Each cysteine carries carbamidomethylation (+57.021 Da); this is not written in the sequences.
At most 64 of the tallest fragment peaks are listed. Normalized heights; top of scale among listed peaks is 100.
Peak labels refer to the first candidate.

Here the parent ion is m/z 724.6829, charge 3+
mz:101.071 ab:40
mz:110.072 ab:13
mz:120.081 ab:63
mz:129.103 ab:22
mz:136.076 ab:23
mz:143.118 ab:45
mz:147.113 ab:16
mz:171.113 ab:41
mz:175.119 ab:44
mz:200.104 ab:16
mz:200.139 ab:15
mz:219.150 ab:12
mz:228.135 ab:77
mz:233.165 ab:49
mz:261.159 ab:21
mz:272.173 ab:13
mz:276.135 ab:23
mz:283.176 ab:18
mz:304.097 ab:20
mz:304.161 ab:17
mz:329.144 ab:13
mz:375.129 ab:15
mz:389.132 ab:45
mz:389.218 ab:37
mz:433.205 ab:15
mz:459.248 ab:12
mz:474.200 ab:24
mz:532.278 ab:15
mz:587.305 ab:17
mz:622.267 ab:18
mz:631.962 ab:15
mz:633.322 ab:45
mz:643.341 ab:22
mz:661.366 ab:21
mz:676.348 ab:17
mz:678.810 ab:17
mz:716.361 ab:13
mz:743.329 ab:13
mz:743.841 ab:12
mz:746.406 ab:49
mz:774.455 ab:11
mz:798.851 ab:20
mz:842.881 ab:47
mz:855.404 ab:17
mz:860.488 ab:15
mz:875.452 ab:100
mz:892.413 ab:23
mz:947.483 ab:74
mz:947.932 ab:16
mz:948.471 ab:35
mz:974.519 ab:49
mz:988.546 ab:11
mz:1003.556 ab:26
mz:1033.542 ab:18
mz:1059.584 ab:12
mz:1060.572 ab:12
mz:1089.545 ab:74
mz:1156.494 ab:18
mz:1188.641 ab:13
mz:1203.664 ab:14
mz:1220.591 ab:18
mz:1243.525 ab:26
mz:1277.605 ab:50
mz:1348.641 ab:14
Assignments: 175.119 is y1, 459.248 is y3, 587.305 is y4, 855.404 is y6, 1156.494 is y9, 1243.525 is y10, 622.267 is y10²⁺, 678.810 is y11²⁺, 743.329 is y12²⁺, 842.881 is y14²⁺, 892.413 is y15²⁺, 261.159 is b2, 389.218 is b3, 798.851 is y13-NH3²⁺, 947.932 is y16-NH3²⁺, 233.165 is a2, 329.144 is AQE internal, 389.132 is SGED internal, 101.071 is imm. Q, 110.072 is imm. H, 120.081 is imm. F
Possible sequences:
* IFQVAQELSGEDMHQFHR, confident
PTMs: none | Intensity explained: 33% | Bonds covered: 11 of 17 | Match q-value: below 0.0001 | Protein match: Translin-associated protein X (TSNAX, Q99598) | Residues: 101-118 | Measured neutral mass: 2171.027 Da | Order not fixed by the main ion series: I1-F2, A5-Q6, G10-D12, M13-H14, F16-H17
Another precursor seems to contribute: VAGMDVELTVEER [z=2] - 171.113 is b2, 228.135 is b3, 304.161 is y2, 433.205 is y3, 474.200 is b5, 633.322 is y5, 746.406 is y6, 875.452 is y7, 974.519 is y8, 1089.545 is y9, 1277.605 is y11, 1348.641 is y12

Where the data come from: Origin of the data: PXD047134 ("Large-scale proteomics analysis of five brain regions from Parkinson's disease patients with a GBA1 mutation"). Derived from Homo sapiens. Sample conditions: material: brain tissue; clinical group: idiopathic Parkinson's disease. Proteins were digested with trypsin. Instrument: Q Exactive HF, HCD.